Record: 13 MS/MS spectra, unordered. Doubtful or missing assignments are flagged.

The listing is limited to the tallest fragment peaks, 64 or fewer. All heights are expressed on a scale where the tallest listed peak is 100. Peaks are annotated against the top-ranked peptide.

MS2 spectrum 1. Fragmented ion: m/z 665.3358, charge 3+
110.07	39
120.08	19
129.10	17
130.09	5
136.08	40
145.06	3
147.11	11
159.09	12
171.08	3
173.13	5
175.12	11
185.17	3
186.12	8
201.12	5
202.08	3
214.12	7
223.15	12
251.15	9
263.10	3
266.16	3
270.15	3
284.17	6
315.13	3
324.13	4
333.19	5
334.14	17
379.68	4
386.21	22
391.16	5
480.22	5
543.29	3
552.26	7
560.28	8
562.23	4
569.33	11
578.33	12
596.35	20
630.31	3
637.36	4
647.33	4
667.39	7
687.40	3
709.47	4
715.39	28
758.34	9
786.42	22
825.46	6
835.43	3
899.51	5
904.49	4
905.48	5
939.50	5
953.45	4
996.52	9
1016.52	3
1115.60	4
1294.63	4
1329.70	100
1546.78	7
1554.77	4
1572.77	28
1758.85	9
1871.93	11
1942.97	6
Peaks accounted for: {"y1 +K": 147.11, "y5": 569.33, "y11(2+)": 630.31, "y14 +SSL": 1546.78, "b2 +SG": 145.06, "y1-18": 129.10, "y1-17": 130.09, "b4-18": 315.13}
Peptide: SGTSLSSLMSTNEKPPEVK at M+2 (0.70)

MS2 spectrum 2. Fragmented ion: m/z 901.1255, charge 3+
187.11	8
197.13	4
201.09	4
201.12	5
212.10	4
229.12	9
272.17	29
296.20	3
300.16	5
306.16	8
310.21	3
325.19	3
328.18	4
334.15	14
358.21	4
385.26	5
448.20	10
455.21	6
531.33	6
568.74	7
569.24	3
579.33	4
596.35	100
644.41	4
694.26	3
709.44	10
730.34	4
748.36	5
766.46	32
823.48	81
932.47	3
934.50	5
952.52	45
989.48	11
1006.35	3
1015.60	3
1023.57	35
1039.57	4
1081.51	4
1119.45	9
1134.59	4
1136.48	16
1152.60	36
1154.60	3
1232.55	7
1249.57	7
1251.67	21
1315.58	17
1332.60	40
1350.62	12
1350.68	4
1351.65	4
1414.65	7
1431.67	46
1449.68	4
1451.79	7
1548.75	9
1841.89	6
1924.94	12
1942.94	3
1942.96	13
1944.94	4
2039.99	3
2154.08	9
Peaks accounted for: {"y2 +PR": 272.17, "y3 +L": 385.26, "y5 +PN": 596.35, "y6 +L": 709.44, "y7 +G": 766.46, "y8 +G": 823.48, "y9 +E": 952.52, "y11 +EA": 1152.60, "y12 +V": 1251.67, "y14 +TV": 1451.79, "b2 +FW": 334.15, "b3 +N": 448.20, "b5 +MD": 694.26, "b9": 1136.48, "b10 +L": 1249.57, "b11 +T": 1350.62, "b12 +V": 1449.68, "b13 +V": 1548.75, "y5-17": 579.33, "y11-18": 1134.59, "b9-17": 1119.45, "b10-17": 1232.55, "b11-18": 1332.60, "b12-18": 1431.67, "a2": 306.16, "parent(2+)": 1350.68, "internal-EA": 201.09, "internal-TV": 201.12, "internal-PN": 212.10, "internal-VE": 229.12, "internal-VEA": 300.16, "internal-LPN": 325.19, "internal-VVE": 328.18}
Peptide: FWNMDNTNLLTVVEAEGGLPNLPR at M+1 (0.99)
Explained intensity: 74%

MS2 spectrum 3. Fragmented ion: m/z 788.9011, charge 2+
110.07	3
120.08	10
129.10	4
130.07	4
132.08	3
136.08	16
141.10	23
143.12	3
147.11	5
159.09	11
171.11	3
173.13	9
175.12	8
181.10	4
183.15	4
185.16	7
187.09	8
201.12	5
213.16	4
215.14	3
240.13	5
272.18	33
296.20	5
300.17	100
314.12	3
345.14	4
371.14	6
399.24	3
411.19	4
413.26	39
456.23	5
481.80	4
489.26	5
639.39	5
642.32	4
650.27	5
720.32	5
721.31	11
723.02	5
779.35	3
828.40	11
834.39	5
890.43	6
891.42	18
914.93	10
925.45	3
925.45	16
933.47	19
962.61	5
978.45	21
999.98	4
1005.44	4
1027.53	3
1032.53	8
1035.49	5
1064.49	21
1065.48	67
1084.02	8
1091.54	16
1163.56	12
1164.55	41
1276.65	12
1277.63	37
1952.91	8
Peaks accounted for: no ion series assigned
Peptide: no peptide assigned

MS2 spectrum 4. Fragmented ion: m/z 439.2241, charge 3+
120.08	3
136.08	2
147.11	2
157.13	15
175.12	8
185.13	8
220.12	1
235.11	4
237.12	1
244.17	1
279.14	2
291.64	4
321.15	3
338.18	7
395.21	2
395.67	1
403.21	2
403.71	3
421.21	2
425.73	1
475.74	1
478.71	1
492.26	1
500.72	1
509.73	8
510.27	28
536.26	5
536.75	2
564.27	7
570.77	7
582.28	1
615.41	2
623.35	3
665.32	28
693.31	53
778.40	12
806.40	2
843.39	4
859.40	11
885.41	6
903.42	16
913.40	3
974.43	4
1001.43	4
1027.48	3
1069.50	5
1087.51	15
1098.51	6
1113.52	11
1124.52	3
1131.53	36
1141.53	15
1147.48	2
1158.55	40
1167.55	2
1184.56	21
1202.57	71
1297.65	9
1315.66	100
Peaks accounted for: {"y1 +R": 175.12, "y2 +Y": 338.18, "y3(2+) +T": 220.12, "y4 +A": 510.27, "y5 +I": 623.35, "y6(2+) +E(+37.95)": 395.67, "y7 +L": 903.42, "y8(2+) +D": 509.73, "y9 +L": 1131.53, "y10 +A": 1202.57, "b2 +LA": 185.13, "b6": 693.31, "b7 +I": 806.40, "y2-17": 321.15, "y4-18": 492.26, "y7-18": 885.41, "y8-17": 1001.43, "y8-18(2+)": 500.72, "y9-18": 1113.52, "y10-18": 1184.56, "a2": 157.13, "a6": 665.32, "a7": 778.40, "parent": 1315.66, "Imm-Y": 136.08}
Peptide: LALDLEIATYR and a calcium ion in place of two protons (+37.947 Da), position not fixed by the fragments (0.80); alternatively LALDIEIATYR with a calcium ion in place of two protons (+37.947 Da) (unlocalised) (0.05)

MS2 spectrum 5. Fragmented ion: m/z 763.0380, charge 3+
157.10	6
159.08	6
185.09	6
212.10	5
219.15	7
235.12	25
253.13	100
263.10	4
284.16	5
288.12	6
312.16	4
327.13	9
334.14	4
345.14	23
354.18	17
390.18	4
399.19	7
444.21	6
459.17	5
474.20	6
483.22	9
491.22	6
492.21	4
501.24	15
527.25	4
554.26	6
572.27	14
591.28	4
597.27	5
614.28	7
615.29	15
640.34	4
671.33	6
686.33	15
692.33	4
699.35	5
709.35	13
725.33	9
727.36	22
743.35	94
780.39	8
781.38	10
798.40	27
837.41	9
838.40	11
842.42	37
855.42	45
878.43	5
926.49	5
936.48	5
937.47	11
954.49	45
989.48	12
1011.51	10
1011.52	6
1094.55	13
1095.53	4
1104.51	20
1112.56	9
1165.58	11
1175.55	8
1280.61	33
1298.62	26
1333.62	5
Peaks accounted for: {"y2 +PH": 253.13, "y3 +T": 354.18, "y5 +NF": 615.29, "y6 +A": 686.33, "y7 +G": 743.35, "y8 +V": 842.42, "y9 +F": 989.48, "y10 +D": 1104.51, "y11 +A": 1175.55, "y13 +GT": 1333.62, "y17(2+)": 837.41, "b2 +SP": 185.09, "b3 +V": 284.16, "b4 +D": 399.19, "b6 +TN": 614.28, "b7 +L": 727.36, "b8 +A": 798.40, "b9 +G": 855.42, "b10 +V": 954.49, "b11 +G": 1011.51, "b12 +T": 1112.56, "b14 +AD": 1298.62, "y2-18": 235.12, "y5-18": 597.27, "b7-18": 709.35, "b8-18": 780.39, "b9-17": 838.40, "b10-18": 936.48, "b10-17": 937.47, "b12-18": 1094.55, "b12-17": 1095.53, "b13-18": 1165.58, "b14-18": 1280.61, "a2": 157.10, "a10": 926.49, "internal-GT": 159.08, "internal-DF": 263.10, "internal-TAD": 288.12, "internal-PVD": 312.16, "internal-ADF": 334.14, "internal-GTAD": 345.14, "internal-GANF": 390.18, "internal-DTNL": 444.21, "internal-PVDTN": 527.25}
Peptide: SPVDTNLAGVGTADFVGANFTPH (0.99)
Explained intensity: 84%

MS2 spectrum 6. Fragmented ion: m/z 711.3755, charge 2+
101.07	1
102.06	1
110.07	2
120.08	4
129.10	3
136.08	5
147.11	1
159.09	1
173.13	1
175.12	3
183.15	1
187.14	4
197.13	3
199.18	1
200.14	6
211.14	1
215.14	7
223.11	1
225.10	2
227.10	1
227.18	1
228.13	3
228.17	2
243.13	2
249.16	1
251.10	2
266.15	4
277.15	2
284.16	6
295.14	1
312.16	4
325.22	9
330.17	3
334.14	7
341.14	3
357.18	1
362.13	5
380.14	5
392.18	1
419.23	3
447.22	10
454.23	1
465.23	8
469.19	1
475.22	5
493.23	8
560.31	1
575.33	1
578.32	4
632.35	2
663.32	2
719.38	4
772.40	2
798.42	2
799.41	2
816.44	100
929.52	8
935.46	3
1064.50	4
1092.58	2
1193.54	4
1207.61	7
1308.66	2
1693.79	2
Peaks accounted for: {"y1 +R": 175.12, "y5": 575.33, "y6 +G": 632.35, "y7 +S": 719.38, "y8 +P": 816.44, "y9 +L": 929.52, "y10 +Y": 1092.58, "y11 +S(+27.99)": 1207.61, "y12 +T": 1308.66, "b2 +IT": 215.14, "b3 +S(+27.99)": 330.17, "b4 +Y": 493.23, "y8-18": 798.42, "y8-17": 799.41, "b2-18": 197.13, "b3-18": 312.16, "b4-18": 475.22, "a2": 187.14, "a4": 465.23, "internal-LP-28": 183.15, "internal-LP": 211.14, "internal-YL-28": 249.16, "internal-YL": 277.15, "internal-TS(+27.99)Y-18": 362.13, "internal-TS(+27.99)Y": 380.14, "internal-S(+27.99)YL": 392.18, "Imm-F": 120.08, "Imm-Y": 136.08}
Peptide: ITS(+27.99)YLPSGGPFVR (0.90)
Explained intensity: 66%

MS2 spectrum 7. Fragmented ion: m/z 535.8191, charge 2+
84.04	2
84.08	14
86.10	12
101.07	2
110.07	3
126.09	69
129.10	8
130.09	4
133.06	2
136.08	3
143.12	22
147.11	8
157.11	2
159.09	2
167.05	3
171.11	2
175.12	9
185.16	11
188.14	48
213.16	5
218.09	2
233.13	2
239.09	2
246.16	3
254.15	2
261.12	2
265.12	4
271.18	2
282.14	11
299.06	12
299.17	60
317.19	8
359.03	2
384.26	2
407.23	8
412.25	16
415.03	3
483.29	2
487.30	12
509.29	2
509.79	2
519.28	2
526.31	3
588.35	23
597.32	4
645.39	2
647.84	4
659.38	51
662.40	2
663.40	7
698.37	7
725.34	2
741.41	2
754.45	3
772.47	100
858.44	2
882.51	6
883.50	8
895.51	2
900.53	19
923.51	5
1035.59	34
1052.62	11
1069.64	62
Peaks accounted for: no ion series assigned
Peptide: no reliable match

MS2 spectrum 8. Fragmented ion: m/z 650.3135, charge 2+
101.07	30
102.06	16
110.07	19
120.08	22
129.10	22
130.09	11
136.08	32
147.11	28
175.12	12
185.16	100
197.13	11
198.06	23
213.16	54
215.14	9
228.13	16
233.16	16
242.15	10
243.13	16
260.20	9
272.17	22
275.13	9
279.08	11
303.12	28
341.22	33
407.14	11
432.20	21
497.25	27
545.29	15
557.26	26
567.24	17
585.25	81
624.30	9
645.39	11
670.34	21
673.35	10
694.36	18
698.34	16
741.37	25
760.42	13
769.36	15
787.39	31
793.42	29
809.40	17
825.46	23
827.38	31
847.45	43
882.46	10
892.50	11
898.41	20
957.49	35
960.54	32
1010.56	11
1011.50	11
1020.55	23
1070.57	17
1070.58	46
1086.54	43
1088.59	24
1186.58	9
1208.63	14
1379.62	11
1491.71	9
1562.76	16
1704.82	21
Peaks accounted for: {"y1 +R": 175.12, "y6": 694.36, "y7 +V": 793.42, "y8 +V": 892.50, "y9 +Q": 1020.55, "b2 +MM(+15.99)": 279.08, "b3 +Q": 407.14, "Imm-Q": 101.07, "Imm-F": 120.08}
Peptide: MM(+15.99)QVVGDFISR at M+1 (0.40); alternatively M(+15.99)MQVVGDFISR at M+1 (0.35)

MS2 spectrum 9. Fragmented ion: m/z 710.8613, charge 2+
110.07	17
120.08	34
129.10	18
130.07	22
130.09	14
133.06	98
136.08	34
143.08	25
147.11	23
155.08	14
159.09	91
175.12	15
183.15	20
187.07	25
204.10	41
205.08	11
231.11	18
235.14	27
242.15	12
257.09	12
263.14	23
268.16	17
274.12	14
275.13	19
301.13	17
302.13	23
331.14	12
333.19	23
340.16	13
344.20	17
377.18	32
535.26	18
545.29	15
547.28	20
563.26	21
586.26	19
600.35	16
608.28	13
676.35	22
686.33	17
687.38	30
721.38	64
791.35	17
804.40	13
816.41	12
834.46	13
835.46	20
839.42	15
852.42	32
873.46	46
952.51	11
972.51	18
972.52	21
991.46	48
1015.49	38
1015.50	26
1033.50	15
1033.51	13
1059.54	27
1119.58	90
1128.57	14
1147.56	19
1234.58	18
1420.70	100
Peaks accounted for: {"y1 +K": 147.11, "y2 +W": 333.19, "y5 +SGM": 608.28, "y6 +L": 721.38, "y7 +L": 834.46, "b3 +SDV": 302.13, "b5 +FH": 586.26, "y1-18": 129.10, "y1-17": 130.09, "b10-18(2+)": 535.26, "Imm-H": 110.07, "Imm-F": 120.08, "Imm-W": 159.09, "y7 isotope": 835.46}
Peptide: SDVFHLLSGMWK at M+1 (0.99)
Explained intensity: 23%

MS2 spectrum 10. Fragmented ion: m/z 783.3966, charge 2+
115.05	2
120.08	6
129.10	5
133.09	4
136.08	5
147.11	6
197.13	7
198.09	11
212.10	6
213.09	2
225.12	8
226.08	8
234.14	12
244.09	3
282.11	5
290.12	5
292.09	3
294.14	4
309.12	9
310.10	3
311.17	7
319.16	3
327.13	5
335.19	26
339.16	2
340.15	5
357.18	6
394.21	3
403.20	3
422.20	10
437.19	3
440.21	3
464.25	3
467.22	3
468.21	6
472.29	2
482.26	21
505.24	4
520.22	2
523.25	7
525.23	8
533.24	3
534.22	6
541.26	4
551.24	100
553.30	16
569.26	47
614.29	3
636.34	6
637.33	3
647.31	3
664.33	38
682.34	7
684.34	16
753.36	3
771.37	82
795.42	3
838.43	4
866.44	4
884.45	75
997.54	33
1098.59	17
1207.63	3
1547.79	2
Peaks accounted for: no ion series assigned
Peptide: not identified

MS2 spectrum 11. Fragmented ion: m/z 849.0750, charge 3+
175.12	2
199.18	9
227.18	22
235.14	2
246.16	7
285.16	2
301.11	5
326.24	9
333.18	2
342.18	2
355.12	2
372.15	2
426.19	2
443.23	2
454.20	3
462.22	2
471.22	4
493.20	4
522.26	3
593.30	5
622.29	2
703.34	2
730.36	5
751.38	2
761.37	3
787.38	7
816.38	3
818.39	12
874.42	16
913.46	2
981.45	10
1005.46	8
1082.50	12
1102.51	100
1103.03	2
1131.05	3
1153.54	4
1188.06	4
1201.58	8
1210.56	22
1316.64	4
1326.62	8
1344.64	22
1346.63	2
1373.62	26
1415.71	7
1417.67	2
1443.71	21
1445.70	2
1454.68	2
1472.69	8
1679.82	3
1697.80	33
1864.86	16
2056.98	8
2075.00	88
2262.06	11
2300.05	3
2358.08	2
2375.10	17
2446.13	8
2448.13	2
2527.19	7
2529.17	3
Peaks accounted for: {"y1 +R": 175.12, "y2 +A": 246.16, "y4 +FE": 522.26, "y5 +A": 593.30, "y6 +H": 730.36, "y7 +G": 787.38, "y8 +S": 874.42, "y9 +M": 1005.46, "y10 +P": 1102.51, "y11 +V": 1201.58, "y13 +SE": 1417.67, "y22": 2375.10, "y22(2+)": 1188.06, "y23 +A": 2446.13, "b3 +VAN": 285.16, "b4 +G": 342.18, "b5 +E(+21.98)": 493.20, "b7 +PL": 703.34, "b9 +PL": 913.46, "b13": 1344.64, "b14 +V": 1443.71, "b22": 2300.05, "y22-17": 2358.08, "b13-18": 1326.62, "a13": 1316.64, "a14": 1415.71}
Peptide: VANGEPLPLSQSEVPMSGHAFEAR and a sodium ion in place of a proton (+21.982 Da), position not fixed by the fragments (0.90)

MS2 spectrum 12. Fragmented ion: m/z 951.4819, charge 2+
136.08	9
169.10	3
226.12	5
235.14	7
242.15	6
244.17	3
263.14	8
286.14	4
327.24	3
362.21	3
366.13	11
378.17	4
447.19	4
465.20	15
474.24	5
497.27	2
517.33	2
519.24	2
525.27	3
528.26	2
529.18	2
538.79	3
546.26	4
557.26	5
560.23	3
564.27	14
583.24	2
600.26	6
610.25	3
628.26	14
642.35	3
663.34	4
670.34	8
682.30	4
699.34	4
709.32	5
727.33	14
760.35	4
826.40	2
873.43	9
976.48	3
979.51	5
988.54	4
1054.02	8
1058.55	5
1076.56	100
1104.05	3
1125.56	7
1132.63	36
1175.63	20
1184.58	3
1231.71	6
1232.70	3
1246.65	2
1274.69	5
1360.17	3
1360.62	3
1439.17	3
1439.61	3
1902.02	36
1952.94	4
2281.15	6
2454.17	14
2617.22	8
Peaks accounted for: {"y5": 517.33, "y9": 979.51, "y10 +P": 1076.56, "y10(2+)": 538.79, "y11 +V": 1175.63, "y12 +V": 1274.69, "b2 +VY": 263.14, "b4 +SD": 465.20, "b5 +Y": 628.26, "b6 +V": 727.33, "b7 +V": 826.40, "y10-18": 1058.55, "b4-18": 447.19, "b5-18": 610.25, "b6-18": 709.32, "a2": 235.14, "a5": 600.26, "a6": 699.34, "internal-YVV": 362.21, "internal-YSD": 366.13, "internal-DYV": 378.17, "internal-PPSYD": 560.23, "Imm-Y": 136.08}
Peptide: VYSDYVVPPSYDSLLGK (0.90)
Explained intensity: 50%

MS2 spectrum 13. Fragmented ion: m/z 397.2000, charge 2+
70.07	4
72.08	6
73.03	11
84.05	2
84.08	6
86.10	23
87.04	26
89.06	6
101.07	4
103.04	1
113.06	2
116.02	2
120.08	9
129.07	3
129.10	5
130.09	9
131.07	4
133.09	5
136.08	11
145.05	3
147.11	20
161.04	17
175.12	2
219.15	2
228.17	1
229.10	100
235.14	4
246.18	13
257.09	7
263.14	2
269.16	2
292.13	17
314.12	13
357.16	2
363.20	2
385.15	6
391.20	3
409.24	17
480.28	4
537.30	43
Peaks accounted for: {"y1 +K": 147.11, "y2 +V": 246.18, "y3 +Y": 409.24, "y4 +A": 480.28, "y5 +G": 537.30, "y5(2+)": 269.16, "b2 +C(+39.99)I": 257.09, "b3 +G": 314.12, "b4 +A": 385.15, "y1-18": 129.10, "y1-17": 130.09, "y2-18": 228.17, "a1": 116.02, "a2": 229.10, "a4": 357.16, "internal-GA-28": 101.07, "internal-GA": 129.07, "internal-YV-28": 235.14, "internal-YV": 263.14, "internal-GAY": 292.13, "internal-GAYV": 391.20, "Imm-V": 72.08, "Imm-K-17": 84.08, "Imm-L/I": 86.10, "Imm-Y": 136.08}
Peptide: C(+39.99)IGAYVK (0.75)

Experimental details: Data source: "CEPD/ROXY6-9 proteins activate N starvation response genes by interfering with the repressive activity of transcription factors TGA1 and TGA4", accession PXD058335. Taxonomy: Arabidopsis thaliana. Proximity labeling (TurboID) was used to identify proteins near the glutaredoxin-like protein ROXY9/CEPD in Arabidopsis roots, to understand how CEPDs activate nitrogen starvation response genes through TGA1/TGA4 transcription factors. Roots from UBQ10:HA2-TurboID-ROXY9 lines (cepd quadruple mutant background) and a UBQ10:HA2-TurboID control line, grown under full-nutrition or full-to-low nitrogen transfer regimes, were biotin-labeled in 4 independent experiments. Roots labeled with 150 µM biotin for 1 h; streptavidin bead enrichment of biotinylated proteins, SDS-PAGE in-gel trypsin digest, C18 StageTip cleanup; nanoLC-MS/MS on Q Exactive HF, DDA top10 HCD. For digestion, trypsin was used. Data were collected on Q Exactive HF. The peak lists were processed by MaxQuant, which moves fragments of known charge to their 1+ m/z.